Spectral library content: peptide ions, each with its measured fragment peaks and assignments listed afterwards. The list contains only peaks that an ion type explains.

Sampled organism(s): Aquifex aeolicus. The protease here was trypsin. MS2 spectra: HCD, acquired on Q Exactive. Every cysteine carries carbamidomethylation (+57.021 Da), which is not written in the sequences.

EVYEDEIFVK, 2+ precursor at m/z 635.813
201.123/10000 = a2; 211.108/1406 = b2-H2O; 229.118/2803 = b2; 245.078/661 = int(ED); 246.181/1152 = y2;
265.118/2042 = int(YE-CO); 293.113/2081 = int(YE); 358.162/1154 = int(DEI); 374.170/889 = b3-H2O; 393.248/3357 = y3;
408.140/970 = int(YED); 506.336/878 = y4; 537.183/797 = int(YEDE); 732.389/818 = y6-H2O; 750.402/5352 = y6;
879.444/4575 = y7; 1042.509/6714 = y8
ID confidence: 0.99

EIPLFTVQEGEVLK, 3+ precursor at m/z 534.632
215.139/10000 = a2; 225.124/1025 = b2-H2O; 243.133/1687 = b2; 260.197/2357 = y2; 286.140/1067 = int(GEV);
316.115/979 = int(EGE); 322.177/997 = b3-H2O; 358.212/2737 = int(PLF); 359.266/1385 = y3; 392.714/1553 = y7-H2O++;
459.259/3481 = int(PLFT); 545.329/4229 = y5; 558.326/1218 = int(PLFTV); 656.358/1037 = y6-H2O; 674.371/5269 = y6;
680.370/958 = y12++; 701.385/853 = b6; 784.417/964 = y7-H2O; 785.402/5083 = y7-NH3; 802.431/4595 = y7;
901.495/1743 = y8; 1002.543/1475 = y9; 1149.620/2202 = y10
ID confidence: 0.99